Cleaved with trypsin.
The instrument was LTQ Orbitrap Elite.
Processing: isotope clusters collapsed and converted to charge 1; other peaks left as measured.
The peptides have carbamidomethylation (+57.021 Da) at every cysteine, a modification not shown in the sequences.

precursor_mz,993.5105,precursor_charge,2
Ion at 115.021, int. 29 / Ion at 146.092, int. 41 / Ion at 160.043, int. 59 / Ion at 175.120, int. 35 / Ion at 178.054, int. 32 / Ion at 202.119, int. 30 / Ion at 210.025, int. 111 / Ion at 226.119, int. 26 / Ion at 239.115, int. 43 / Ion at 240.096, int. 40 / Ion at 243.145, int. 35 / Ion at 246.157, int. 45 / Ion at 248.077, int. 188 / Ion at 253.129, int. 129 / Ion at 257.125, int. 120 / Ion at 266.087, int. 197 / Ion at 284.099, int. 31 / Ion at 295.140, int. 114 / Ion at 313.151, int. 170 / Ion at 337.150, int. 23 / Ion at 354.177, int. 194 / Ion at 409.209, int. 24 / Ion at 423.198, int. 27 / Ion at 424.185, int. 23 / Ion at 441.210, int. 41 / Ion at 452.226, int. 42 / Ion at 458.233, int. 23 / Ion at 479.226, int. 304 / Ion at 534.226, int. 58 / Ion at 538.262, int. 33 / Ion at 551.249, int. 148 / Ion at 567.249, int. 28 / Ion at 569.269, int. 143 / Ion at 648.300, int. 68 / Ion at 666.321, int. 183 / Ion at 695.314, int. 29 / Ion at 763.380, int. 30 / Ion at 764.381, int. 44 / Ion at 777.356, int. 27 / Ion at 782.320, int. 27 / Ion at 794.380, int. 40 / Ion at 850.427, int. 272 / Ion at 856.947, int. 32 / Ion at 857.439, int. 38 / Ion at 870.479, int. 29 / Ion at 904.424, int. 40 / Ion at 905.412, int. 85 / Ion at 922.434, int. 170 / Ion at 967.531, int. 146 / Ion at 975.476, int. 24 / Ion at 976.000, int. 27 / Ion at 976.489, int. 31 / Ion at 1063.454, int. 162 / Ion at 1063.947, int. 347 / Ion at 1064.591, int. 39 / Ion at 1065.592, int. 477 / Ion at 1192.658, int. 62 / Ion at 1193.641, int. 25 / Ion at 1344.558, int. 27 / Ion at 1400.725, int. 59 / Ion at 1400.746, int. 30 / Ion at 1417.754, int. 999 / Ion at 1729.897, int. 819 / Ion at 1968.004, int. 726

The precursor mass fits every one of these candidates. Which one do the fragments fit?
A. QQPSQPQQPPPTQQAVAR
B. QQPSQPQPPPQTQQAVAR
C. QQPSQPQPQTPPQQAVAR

A, which is QQPSQPQQPPPTQQAVAR.

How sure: almost certain, 99%
Annotation:
- y13, 1417.754
- y16, 1729.897
- b3, 354.177
- b6, 666.321
- QPS internal, 313.151
- b8, 922.434
- y9, 967.531
- b5, 569.269
- b2, 257.125
- QPS-H2O internal, 295.140
- b8-NH3, 905.412
- y13-NH3, 1400.725
- y2, 246.157
- b2-H2O, 239.115
- b4, 441.210
- b7, 794.380
- b2-NH3, 240.096
- b8-H2O, 904.424
- y10, 1064.591
- y1, 175.120
- PSQPQ internal, 538.262
- y16-NH3²⁺, 856.947
- y8, 870.479
- b7-NH3, 777.356
- b4-H2O, 423.198
- QP internal, 226.119
- b4-NH3, 424.185
- b3-NH3, 337.150